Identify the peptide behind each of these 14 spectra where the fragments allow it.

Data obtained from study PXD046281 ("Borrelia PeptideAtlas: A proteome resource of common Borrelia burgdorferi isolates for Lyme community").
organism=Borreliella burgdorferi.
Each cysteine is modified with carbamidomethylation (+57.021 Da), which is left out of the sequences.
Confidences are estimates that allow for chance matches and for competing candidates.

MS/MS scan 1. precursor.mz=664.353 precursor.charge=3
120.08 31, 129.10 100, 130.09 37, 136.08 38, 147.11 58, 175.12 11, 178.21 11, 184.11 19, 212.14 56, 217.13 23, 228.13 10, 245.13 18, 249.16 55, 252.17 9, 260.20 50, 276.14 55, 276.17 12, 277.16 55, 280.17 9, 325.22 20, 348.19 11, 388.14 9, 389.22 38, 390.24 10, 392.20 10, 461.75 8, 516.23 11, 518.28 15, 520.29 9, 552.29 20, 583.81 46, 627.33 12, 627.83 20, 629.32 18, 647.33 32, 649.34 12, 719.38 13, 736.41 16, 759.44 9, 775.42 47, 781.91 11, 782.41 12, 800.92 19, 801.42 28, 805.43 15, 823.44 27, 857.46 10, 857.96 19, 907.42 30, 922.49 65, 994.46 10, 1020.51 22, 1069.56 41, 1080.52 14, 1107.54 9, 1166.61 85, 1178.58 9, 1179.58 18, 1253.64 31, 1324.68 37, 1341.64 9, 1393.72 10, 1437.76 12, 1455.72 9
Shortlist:
#1 M[Oxidation]KIYLASPFFKEEEIK via the M+2 peak [almost certain]
Share of listed intensity explained: 82%
Annotated peaks: [(120.08, "F immonium"), (129.10, "y_1-H2O"), (130.09, "y_1-NH3"), (136.08, "Y immonium"), (147.11, "y_1"), (212.14, "b_2-CH4SO"), (217.13, "internal-PF-CO"), (245.13, "internal-PF"), (249.16, "internal-IY-CO"), (260.20, "y_2"), (276.14, "b_2"), (276.17, "internal-FK"), (277.16, "internal-IY"), (325.22, "b_3-CH4SO"), (348.19, "internal-YLA"), (388.14, "internal-EEE"), (389.22, "b_3"), (390.24, "internal-IYL"), (392.20, "internal-PFF"), (461.75, "y_7++"), (516.23, "internal-KEEE"), (518.28, "y_4"), (520.29, "internal-PFFK"), (552.29, "b_4"), (583.81, "y_9++"), (627.33, "y_10++"), (627.83, "y_10++ isotope"), (629.32, "y_5-H2O"), (647.33, "y_5"), (649.34, "internal-PFFKE"), (719.38, "y_12++"), (736.41, "b_6"), (759.44, "b_7-CH4SO"), (775.42, "y_6"), (805.43, "b_7-H2O"), (823.44, "b_7"), (857.46, "y_14++"), (857.96, "y_14++ isotope"), (922.49, "y_7"), (1069.56, "y_8"), (1166.61, "y_9"), (1253.64, "y_10"), (1324.68, "y_11"), (1437.76, "y_12")]

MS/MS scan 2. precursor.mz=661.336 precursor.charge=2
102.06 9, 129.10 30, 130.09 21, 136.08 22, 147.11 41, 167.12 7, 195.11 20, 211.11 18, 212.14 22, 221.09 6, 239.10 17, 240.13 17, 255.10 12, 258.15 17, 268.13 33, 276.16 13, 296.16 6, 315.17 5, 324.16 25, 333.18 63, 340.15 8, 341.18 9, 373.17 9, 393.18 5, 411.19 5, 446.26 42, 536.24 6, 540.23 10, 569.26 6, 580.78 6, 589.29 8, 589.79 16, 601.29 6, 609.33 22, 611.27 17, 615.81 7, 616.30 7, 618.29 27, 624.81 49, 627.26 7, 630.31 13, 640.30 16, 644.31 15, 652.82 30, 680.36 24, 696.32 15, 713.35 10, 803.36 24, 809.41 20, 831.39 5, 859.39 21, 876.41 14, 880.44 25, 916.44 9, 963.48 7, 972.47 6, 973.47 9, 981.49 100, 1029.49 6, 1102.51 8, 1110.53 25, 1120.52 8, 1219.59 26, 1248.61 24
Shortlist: not identified

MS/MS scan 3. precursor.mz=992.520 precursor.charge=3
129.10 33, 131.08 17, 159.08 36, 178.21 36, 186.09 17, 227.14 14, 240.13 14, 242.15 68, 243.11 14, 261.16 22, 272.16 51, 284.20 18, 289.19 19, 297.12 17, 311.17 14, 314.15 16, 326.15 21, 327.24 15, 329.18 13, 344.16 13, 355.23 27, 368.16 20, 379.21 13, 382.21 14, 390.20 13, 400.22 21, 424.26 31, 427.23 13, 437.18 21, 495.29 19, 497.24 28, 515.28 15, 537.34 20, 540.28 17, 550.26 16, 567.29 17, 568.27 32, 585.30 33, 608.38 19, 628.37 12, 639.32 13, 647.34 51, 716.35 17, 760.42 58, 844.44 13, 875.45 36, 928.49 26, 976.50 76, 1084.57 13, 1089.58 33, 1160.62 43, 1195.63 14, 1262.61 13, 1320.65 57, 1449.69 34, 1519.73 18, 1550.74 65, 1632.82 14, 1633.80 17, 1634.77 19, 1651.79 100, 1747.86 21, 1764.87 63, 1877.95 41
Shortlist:
#1 SALQNAASIAGLLLTTECAITDIKEEKN via the M+1 peak [almost certain]
Share of listed intensity explained: 72%
Annotated peaks: [(131.08, "y_2++"), (159.08, "b_2"), (186.09, "internal-NA"), (242.15, "internal-LQ"), (243.11, "internal-QN"), (261.16, "y_2"), (272.16, "b_3"), (284.20, "internal-GLL"), (314.15, "internal-QNA"), (329.18, "internal-SIAG"), (344.16, "internal-NAAS"), (355.23, "internal-IAGL"), (382.21, "b_4-H2O"), (390.20, "y_3"), (400.22, "b_4"), (427.23, "internal-ALQN"), (497.24, "b_5-NH3"), (515.28, "internal-KEEK"), (567.29, "b_6-H2O"), (568.27, "b_6-NH3"), (585.30, "b_6"), (639.32, "b_7-NH3"), (647.34, "y_5"), (716.35, "y_12-H2O++"), (760.42, "y_6"), (875.45, "y_7"), (976.50, "y_8"), (1089.58, "y_9"), (1160.62, "y_10"), (1195.63, "y_22++"), (1320.65, "y_11"), (1449.69, "y_12"), (1550.74, "y_13"), (1634.77, "y_14-NH3"), (1651.79, "y_14"), (1747.86, "y_15-NH3"), (1764.87, "y_15"), (1877.95, "y_16")]

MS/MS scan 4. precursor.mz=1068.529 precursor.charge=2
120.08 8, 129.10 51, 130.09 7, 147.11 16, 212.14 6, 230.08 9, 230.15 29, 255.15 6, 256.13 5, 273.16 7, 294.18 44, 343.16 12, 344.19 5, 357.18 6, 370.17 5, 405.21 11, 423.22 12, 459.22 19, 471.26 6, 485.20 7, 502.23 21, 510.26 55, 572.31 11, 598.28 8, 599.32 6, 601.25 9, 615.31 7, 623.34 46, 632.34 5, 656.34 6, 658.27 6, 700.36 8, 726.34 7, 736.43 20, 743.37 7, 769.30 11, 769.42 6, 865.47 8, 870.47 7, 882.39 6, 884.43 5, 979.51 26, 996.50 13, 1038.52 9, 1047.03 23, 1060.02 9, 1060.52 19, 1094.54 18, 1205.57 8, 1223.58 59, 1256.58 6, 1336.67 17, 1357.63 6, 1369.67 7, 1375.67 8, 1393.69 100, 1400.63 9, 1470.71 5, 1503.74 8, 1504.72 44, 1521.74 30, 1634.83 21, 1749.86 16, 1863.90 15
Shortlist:
#1 [Acetyl]-TKN[Deamidated]DLQGIEDNEILSEFK [highly likely]
Share of listed intensity explained: 68%
Annotated peaks: [(120.08, "F immonium"), (129.10, "y_1-H2O"), (130.09, "y_1-NH3"), (147.11, "y_1"), (230.08, "internal-DN"), (294.18, "y_2"), (357.18, "internal-DLQ"), (405.21, "y_3-H2O"), (423.22, "y_3"), (510.26, "y_4"), (623.34, "y_5"), (736.43, "y_6"), (865.47, "y_7"), (979.51, "y_8"), (1060.02, "prec-NH3++"), (1060.52, "prec-NH3++ isotope"), (1094.54, "y_9"), (1205.57, "y_10-H2O"), (1223.58, "y_10"), (1336.67, "y_11"), (1375.67, "y_12-H2O"), (1393.69, "y_12"), (1400.63, "b_12"), (1503.74, "y_13-H2O"), (1504.72, "y_13-NH3"), (1521.74, "y_13"), (1634.83, "y_14"), (1749.86, "y_15")]

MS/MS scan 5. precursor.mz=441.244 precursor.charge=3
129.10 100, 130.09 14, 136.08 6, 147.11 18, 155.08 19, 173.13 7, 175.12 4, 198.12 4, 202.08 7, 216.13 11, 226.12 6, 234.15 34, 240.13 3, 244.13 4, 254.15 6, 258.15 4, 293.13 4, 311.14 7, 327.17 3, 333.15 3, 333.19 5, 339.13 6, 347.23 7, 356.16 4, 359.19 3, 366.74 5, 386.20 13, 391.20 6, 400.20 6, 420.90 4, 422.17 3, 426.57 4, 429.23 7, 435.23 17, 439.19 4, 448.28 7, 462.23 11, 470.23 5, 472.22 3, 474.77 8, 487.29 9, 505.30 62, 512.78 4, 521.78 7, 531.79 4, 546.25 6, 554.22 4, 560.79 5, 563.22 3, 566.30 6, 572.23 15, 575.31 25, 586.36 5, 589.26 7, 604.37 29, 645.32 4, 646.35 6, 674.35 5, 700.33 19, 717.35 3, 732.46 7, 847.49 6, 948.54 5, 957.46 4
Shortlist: no peptide assigned

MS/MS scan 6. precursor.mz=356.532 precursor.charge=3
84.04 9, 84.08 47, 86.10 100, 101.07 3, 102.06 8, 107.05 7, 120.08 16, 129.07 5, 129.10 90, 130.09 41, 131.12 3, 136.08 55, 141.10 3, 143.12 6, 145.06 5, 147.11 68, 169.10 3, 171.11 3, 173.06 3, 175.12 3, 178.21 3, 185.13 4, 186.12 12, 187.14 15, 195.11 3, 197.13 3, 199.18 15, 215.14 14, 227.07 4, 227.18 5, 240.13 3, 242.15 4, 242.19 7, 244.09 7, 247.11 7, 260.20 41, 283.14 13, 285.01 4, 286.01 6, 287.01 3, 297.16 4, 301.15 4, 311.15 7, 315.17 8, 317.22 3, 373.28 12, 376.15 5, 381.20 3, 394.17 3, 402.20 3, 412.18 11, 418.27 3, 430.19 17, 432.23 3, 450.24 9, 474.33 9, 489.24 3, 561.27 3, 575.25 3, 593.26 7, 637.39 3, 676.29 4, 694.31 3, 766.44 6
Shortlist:
#1 N[Deamidated]GKEYTIIK via the M+1 peak [almost certain]
Share of listed intensity explained: 83%
Annotated peaks: [(84.04, "E-H2O immonium"), (84.08, "K-NH3 immonium"), (86.10, "L/I immonium"), (102.06, "E immonium"), (129.10, "y_1-H2O"), (130.09, "y_1-NH3"), (136.08, "Y immonium"), (145.06, "a_2"), (147.11, "y_1"), (173.06, "b_2"), (186.12, "internal-GK"), (187.14, "y_3++"), (197.13, "internal-TI-H2O"), (199.18, "internal-II-CO"), (215.14, "internal-TI"), (227.18, "internal-II"), (242.19, "y_2-H2O"), (260.20, "y_2"), (283.14, "b_3-H2O"), (297.16, "internal-GKE-H2O"), (301.15, "b_3"), (315.17, "internal-GKE"), (373.28, "y_3"), (376.15, "internal-EYT-H2O"), (394.17, "internal-EYT"), (402.20, "a_4"), (412.18, "b_4-H2O"), (430.19, "b_4"), (474.33, "y_4"), (575.25, "b_5-H2O"), (593.26, "b_5"), (637.39, "y_5"), (676.29, "b_6-H2O"), (694.31, "b_6"), (766.44, "y_6")]

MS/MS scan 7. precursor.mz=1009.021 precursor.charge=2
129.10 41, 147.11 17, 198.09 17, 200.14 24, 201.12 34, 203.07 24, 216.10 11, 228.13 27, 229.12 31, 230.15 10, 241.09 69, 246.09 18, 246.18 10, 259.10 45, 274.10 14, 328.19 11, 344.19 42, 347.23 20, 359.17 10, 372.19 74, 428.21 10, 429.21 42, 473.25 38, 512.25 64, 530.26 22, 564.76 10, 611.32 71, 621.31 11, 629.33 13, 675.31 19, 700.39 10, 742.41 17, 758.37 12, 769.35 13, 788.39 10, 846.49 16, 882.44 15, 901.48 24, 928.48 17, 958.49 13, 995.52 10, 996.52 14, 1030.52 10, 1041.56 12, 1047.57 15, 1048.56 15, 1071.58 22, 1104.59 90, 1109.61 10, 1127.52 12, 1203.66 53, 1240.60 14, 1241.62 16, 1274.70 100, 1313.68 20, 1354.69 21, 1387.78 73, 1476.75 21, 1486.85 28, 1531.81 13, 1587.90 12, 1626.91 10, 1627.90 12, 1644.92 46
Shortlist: no confident match

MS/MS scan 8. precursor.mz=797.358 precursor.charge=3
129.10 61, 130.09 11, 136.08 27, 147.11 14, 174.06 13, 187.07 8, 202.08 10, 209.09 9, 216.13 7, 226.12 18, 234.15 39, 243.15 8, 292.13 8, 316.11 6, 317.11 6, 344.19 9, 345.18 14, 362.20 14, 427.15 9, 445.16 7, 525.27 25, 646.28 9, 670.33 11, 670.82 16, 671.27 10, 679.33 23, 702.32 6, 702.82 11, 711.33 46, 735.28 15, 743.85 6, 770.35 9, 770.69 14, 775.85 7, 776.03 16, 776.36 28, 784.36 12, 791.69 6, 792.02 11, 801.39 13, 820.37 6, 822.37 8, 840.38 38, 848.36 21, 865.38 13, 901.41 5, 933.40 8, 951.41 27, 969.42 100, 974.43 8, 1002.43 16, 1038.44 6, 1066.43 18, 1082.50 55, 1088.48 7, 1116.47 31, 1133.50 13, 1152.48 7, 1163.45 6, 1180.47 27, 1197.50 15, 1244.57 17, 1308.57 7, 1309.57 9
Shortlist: no reliable match

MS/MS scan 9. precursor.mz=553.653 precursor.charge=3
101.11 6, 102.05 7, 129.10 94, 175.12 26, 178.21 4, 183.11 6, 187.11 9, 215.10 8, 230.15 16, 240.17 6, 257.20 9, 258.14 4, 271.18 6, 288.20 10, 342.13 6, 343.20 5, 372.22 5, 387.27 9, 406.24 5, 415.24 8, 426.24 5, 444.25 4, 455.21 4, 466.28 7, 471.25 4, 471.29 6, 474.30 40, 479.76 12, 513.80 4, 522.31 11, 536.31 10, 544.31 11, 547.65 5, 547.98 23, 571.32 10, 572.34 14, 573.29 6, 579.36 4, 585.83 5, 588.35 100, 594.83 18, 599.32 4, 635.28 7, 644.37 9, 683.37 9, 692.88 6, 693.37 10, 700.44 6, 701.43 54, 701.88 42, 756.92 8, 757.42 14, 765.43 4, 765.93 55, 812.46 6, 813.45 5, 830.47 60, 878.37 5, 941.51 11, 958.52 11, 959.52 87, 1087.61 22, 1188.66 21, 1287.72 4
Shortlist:
#1 [Acetyl]-LIM[Oxidation]RKESDLNLIR [highly likely]
Share of listed intensity explained: 27%
Annotated peaks: [(101.11, "K immonium"), (102.05, "E immonium"), (175.12, "y_1"), (271.18, "y_2-NH3"), (288.20, "y_2"), (372.22, "y_6++"), (415.24, "y_10+++"), (471.25, "y_8-H2O++"), (544.31, "y_9++"), (547.65, "prec-H2O+++"), (813.45, "y_7-NH3"), (830.47, "y_7"), (941.51, "y_8-H2O"), (959.52, "y_8"), (1087.61, "y_9")]

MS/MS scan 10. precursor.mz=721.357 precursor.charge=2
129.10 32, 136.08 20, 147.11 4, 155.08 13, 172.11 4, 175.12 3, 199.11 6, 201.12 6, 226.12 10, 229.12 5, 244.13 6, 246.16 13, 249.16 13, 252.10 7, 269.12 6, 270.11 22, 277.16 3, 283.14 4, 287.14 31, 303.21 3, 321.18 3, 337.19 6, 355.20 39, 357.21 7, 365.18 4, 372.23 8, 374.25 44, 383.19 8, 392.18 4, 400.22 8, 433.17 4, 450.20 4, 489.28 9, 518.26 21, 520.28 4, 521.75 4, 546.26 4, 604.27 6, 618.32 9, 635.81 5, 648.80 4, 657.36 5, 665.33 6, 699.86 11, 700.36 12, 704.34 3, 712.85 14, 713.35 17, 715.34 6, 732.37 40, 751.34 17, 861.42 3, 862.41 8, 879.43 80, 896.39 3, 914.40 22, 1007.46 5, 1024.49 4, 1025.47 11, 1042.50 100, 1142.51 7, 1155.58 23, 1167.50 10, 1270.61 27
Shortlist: not identified

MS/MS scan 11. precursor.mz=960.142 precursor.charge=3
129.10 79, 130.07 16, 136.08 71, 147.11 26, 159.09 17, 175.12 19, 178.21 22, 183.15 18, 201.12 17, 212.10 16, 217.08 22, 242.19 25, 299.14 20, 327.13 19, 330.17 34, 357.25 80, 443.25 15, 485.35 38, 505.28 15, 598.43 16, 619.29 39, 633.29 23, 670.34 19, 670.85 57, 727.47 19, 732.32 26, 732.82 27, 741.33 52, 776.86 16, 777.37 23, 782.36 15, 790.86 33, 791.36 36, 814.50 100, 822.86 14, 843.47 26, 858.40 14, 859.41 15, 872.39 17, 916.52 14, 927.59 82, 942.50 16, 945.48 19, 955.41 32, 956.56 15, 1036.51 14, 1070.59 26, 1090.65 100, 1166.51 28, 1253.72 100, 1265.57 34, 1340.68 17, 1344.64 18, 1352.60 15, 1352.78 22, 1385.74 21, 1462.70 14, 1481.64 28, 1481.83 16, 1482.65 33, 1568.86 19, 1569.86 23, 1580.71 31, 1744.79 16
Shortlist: no reliable match

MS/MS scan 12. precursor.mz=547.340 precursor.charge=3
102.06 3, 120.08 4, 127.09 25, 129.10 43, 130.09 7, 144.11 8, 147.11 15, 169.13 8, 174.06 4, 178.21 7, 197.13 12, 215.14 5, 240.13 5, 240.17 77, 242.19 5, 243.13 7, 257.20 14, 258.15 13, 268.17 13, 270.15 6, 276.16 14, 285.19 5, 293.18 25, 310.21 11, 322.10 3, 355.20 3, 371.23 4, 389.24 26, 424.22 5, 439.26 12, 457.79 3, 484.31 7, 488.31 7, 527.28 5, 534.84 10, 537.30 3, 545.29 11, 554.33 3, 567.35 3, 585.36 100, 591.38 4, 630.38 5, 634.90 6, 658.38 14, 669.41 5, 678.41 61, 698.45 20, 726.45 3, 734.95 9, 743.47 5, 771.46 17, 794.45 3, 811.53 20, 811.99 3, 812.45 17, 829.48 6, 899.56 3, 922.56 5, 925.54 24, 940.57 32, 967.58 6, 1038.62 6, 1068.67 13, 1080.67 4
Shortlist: not identified

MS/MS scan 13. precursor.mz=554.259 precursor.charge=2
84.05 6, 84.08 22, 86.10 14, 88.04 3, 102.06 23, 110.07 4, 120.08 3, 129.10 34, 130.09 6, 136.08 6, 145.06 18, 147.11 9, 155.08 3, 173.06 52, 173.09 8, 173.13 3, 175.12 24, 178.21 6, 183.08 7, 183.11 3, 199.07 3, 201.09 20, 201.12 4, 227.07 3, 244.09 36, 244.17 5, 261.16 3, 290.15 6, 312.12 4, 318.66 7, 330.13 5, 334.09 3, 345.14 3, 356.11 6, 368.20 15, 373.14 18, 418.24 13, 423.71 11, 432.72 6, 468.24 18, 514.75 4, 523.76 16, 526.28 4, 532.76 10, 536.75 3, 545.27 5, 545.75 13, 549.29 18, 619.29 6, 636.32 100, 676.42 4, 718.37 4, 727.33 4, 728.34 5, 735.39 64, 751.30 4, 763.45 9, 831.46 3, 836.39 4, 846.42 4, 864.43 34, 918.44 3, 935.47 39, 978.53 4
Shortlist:
#1 [Acetyl]-EAEVSMKDR via the M+1 peak [highly likely]
Share of listed intensity explained: 56%
Annotated peaks: [(84.05, "E-H2O immonium"), (84.08, "K-NH3 immonium"), (88.04, "D immonium"), (102.06, "E immonium"), (173.09, "internal-AE-CO"), (175.12, "y_1"), (183.08, "internal-AE-H2O"), (201.09, "internal-AE"), (290.15, "y_2"), (318.66, "y_5++"), (368.20, "y_6++"), (418.24, "y_3"), (423.71, "y_7-H2O++"), (432.72, "y_7++"), (468.24, "y_8++"), (549.29, "y_4"), (619.29, "y_5-NH3"), (636.32, "y_5"), (735.39, "y_6"), (846.42, "y_7-H2O"), (864.43, "y_7"), (918.44, "y_8-NH3"), (935.47, "y_8")]

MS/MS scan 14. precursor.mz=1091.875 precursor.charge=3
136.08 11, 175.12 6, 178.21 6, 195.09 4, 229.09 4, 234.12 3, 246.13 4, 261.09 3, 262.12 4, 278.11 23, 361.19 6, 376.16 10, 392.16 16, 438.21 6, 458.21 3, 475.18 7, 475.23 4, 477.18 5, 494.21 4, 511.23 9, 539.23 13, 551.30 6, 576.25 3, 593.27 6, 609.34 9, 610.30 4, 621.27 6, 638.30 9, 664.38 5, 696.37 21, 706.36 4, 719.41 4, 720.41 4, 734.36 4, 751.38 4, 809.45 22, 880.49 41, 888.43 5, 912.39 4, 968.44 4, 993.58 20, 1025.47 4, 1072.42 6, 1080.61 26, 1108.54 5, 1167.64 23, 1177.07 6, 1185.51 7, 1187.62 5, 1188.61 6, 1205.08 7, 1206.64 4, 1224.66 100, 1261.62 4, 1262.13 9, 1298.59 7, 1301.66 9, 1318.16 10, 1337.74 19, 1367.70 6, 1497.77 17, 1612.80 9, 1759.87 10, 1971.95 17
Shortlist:
#1 YNNFVIIGHKDPDFDCIGSSLALSSFLSR via the M+1 peak [almost certain]
Share of listed intensity explained: 84%
Annotated peaks: [(136.08, "Y immonium"), (175.12, "y_1"), (195.09, "internal-GH"), (229.09, "internal-NN"), (234.12, "internal-NF-CO"), (261.09, "b_2-NH3"), (262.12, "internal-NF"), (278.11, "b_2"), (361.19, "internal-NFV"), (376.16, "internal-NNF"), (392.16, "b_3"), (438.21, "internal-GHKD"), (475.18, "internal-DPDF"), (475.23, "internal-NNFV"), (511.23, "a_4"), (539.23, "b_4"), (609.34, "y_5"), (610.30, "a_5"), (621.27, "b_5-NH3"), (638.30, "b_5"), (696.37, "y_6"), (734.36, "b_6-NH3"), (751.38, "b_6"), (809.45, "y_7"), (880.49, "y_8"), (888.43, "b_15++"), (968.44, "b_16++"), (993.58, "y_9"), (1080.61, "y_10"), (1167.64, "y_11"), (1205.08, "y_22++"), (1206.64, "y_12-H2O"), (1224.66, "y_12"), (1261.62, "y_23++"), (1262.13, "y_23++ isotope"), (1301.66, "b_11"), (1318.16, "y_24++"), (1337.74, "y_13"), (1367.70, "y_25++"), (1497.77, "y_14"), (1612.80, "y_15"), (1759.87, "y_16"), (1971.95, "y_18")]